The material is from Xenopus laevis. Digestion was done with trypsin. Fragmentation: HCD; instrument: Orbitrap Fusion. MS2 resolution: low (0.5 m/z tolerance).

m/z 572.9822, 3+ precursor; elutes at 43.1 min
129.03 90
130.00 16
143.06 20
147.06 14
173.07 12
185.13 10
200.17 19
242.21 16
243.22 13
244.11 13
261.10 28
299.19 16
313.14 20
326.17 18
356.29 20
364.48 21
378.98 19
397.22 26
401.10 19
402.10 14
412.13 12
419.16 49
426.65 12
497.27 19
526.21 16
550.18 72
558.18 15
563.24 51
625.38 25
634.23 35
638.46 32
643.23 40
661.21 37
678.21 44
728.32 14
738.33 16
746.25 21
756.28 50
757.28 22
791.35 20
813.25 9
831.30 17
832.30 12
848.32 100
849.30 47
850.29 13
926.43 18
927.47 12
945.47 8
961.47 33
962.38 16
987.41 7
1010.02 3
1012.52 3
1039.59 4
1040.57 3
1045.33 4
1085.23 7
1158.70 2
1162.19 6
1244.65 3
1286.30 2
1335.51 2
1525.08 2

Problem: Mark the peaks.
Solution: y1-18 at 129.03, y1 at 147.06, b2 at 242.21, y2-17 at 244.11, y2 at 261.10, b7(2+) at 378.98, y4-18 at 401.10, y4 at 419.16, b8-17(2+) or b8-18(2+) at 426.65, y5 at 550.18, b6 at 643.23, y6-17 at 661.21, y6 at 678.21, a7 at 728.32, y14(2+) or b7-18 at 738.33, b7 at 756.28, b7 isotope at 757.28, y7 at 791.35, y8-17 at 831.30, y8-17 isotope at 832.30, y8 at 848.32, y8 isotope at 849.30, b9 at 926.43, b9 isotope at 927.47, y9 at 961.47, y9 isotope at 962.38, b10 at 1039.59, b10 isotope at 1040.57

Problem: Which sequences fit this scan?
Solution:
1) LKEGQSIIGLQMGTNK	secure, 99%

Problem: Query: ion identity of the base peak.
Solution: Ion: y8. m/z: 848.32. Corresponds to the last 8 residues (GLQMGTNK), charge 1+.

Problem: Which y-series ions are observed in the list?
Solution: y1, y2, y4, y5, y6, y7, y8 and y9.

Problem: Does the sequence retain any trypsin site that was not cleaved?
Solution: Uncut after K2; total 1.

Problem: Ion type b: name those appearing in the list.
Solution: b2, b6, b7, b9 and b10.